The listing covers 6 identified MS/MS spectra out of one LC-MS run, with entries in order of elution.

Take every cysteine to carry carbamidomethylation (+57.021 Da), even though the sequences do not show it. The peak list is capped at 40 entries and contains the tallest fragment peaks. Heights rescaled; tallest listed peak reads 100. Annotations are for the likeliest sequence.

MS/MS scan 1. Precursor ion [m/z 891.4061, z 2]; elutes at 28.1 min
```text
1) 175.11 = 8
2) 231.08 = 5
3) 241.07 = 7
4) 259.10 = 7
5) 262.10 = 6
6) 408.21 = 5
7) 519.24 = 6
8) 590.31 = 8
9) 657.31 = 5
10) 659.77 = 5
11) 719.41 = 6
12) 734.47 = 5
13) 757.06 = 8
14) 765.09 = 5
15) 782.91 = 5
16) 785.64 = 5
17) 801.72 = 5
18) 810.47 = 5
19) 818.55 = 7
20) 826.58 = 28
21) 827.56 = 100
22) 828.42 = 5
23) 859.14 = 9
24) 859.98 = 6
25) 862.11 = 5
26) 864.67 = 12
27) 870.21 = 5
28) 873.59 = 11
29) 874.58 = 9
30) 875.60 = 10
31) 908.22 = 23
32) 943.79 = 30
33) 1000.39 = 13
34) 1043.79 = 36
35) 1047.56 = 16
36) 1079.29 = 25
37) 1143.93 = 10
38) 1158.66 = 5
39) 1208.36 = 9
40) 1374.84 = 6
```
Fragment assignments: y2+ 262.10, y5+ 519.24, y7+ 719.41, y8+ 818.55, y9+ 875.60, y11+ 1047.56, y14+ 1374.84, b3+ 408.21, y12-NH3+ 1158.66, y6+ or b5-NH3+ 590.31
Candidate: M(ox)LM(ox)AQQGDGVEATGVDK, 0.90
Calculated mass: 1780.7972 Da; Backbone bonds with an ion: 7 of 16; Organism: Toxoplasma gondii

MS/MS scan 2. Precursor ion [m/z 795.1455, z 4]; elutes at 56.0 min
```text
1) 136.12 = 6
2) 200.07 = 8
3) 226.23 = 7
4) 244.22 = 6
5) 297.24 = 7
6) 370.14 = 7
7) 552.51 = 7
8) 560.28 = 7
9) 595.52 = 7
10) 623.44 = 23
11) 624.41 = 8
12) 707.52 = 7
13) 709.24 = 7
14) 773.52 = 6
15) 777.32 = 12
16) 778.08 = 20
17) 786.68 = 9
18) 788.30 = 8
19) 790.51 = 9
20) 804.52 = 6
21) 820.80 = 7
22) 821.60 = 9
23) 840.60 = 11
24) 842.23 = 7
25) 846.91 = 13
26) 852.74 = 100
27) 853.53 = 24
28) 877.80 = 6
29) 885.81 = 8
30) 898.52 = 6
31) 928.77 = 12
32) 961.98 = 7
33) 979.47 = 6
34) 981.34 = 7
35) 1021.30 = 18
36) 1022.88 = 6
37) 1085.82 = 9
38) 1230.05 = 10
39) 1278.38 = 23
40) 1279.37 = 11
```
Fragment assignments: y2+ 244.22, y6+ 804.52, y16++ 877.80, y19++ 1021.30, y20++ 1085.82, y24++ 1230.05, y25++ 1278.38, y25+++ 852.74, y26+++ 885.81, b7+ 623.44, b22++ 981.34, a4+ 297.24, b9+ or y14++ 777.32, b7+ isotope 624.41
Candidate: APGVAQVPGSGSEGETISHAGALQGDFQREPK, 0.90
Calculated mass: 3176.5487 Da; Backbone bonds with an ion: 9 of 31; Organism: Toxoplasma gondii

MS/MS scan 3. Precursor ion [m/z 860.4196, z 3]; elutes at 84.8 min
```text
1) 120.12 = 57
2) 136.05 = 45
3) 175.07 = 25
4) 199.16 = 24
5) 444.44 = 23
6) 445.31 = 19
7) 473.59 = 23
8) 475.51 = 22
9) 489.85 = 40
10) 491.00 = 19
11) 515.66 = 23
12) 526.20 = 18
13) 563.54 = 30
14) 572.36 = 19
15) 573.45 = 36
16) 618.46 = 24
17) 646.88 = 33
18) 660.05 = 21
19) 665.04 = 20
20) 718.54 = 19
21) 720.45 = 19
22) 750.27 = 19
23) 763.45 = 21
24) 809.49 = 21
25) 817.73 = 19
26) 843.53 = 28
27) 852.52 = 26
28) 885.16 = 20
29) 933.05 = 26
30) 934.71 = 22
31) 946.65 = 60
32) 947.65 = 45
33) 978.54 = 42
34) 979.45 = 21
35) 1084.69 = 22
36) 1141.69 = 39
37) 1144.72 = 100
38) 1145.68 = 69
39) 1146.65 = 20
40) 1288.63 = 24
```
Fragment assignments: y5+ 573.45, y8+ 946.65, y10+ 1144.72, b6+ 563.54, b10+ 978.54, b10++ 489.85, b11+ 1141.69, b12+ 1288.63, b13++ 718.54, b15++ 817.73, immonium F 120.12, immonium Y 136.05, y8+ isotope 947.65, b10+ isotope 979.45, y10+ isotope 1145.68
Candidate: AGPHISPSCAYFFPTPEFTVTPR, 0.90
Calculated mass: 2578.2315 Da; Backbone bonds with an ion: 7 of 22; Organism: Toxoplasma gondii

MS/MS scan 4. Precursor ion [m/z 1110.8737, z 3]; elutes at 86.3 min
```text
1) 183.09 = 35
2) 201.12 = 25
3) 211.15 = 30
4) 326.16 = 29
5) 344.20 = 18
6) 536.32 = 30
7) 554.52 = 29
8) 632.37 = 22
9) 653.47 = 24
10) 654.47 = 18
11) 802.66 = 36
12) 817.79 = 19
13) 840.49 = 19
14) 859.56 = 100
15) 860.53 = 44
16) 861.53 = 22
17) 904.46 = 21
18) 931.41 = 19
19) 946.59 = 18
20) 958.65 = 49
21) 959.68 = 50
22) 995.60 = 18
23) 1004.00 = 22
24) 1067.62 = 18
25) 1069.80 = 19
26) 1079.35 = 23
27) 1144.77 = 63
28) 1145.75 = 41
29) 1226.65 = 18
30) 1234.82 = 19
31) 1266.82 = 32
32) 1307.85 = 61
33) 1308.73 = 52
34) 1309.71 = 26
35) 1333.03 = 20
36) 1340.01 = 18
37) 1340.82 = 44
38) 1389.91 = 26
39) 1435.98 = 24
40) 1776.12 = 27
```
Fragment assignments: y5+ 632.37, y7+ 802.66, y8+ 859.56, y9+ 958.65, y11+ 1144.77, y12+ 1307.85, y13+ 1435.98, y17+ 1776.12, y20++ 1079.35, y24++ 1340.01, b3+ 344.20, b5+ 554.52, b6+ 653.47, y10-H2O+ 1069.80, b2-H2O+ 211.15, b3-H2O+ 326.16, b5-H2O+ 536.32, a2+ 201.12, y8+ isotope 860.53, y11+ isotope 1145.75, y12+ isotope 1308.73
Candidate: EVDPLVFNM(ox)LHEDPGSVQYGEVGGLSEQIR, 0.90
Calculated mass: 3329.5874 Da; Backbone bonds with an ion: 12 of 29; Organism: Toxoplasma gondii

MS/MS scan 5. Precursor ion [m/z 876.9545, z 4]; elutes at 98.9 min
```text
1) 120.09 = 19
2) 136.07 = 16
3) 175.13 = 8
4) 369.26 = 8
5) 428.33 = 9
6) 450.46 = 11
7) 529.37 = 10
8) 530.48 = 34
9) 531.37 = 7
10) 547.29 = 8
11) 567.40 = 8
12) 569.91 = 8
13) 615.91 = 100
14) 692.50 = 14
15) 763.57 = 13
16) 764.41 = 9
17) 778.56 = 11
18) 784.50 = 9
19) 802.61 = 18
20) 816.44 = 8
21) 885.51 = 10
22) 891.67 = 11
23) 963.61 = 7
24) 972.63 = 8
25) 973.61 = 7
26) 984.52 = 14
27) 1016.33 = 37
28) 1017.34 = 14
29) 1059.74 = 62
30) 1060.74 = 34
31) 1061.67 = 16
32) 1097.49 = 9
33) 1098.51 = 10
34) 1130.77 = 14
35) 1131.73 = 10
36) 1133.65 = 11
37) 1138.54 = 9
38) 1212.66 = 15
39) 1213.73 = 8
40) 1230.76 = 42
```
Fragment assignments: y1+ 175.13, y5+ 529.37, y6+ 692.50, y7+ 763.57, y8+ 891.67, y10+ 1059.74, y10++ 530.48, y11+ 1130.77, y15++ 802.61, y20++ 1016.33, y21++ 1097.49, b13+ 1212.66, b6-H2O+ 567.40, b11-H2O+ 984.52, immonium F 120.09, immonium Y 136.07, y10+ isotope 1060.74, y11+ isotope 1131.73, b13+ isotope 1213.73
Candidate: VTPTADTTGASPLVYPSGVSPQTFAPAQAYAGILR, 0.90
Calculated mass: 3503.7936 Da; Backbone bonds with an ion: 11 of 34; Organism: Toxoplasma gondii

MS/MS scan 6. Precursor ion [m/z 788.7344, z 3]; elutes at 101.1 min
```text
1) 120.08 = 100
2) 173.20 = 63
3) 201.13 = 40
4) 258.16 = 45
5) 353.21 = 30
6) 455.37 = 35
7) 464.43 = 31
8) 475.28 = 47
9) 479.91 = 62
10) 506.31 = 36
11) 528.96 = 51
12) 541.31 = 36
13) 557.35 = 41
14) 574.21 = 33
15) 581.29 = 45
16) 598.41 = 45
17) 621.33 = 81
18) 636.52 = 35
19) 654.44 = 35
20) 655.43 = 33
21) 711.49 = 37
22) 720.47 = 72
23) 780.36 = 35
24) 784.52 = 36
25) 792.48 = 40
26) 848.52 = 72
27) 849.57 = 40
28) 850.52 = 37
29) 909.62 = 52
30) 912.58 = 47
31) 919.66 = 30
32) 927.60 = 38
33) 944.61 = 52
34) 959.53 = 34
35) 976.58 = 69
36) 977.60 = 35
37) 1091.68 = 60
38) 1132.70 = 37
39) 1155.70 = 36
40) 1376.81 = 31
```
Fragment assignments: y4+ 506.31, y5+ 621.33, y6+ 720.47, y7+ 848.52, y8+ 976.58, y10+ 1132.70, b5+ 598.41, b6+ 711.49, b8+ 927.60, b3-NH3+ 353.21, b12-H2O++ 636.52, immonium F 120.08, y7+ isotope 849.57, y8+ isotope 977.60
Candidate: QIQEVIESFASGVQQVDALM(ox)R, 0.90
Calculated mass: 2363.1791 Da; Backbone bonds with an ion: 9 of 20; Organism: Toxoplasma gondii

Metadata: Taxon: Toxoplasma gondii. Protein cleavage by trypsin. Recorded on Orbitrap Eclipse. Fragment tolerance: 0.5 m/z.